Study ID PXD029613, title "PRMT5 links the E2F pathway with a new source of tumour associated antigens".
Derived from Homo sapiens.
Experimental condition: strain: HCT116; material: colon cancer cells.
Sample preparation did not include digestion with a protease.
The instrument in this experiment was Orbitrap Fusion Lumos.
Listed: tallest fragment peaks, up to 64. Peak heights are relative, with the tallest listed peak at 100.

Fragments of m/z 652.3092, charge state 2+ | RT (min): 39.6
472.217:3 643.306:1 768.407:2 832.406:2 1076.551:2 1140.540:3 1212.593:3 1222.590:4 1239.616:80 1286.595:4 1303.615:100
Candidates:
1) RAEDAM[Oxidation]RLYY (60%)
2) something else (40%)
Neutral mass: 1302.604 Da
Marked peaks: 472.217 (b4), 643.306 (p-H2O(2+)), 768.407 (y6-CH4SO), 832.406 (y6), 1303.615 (p)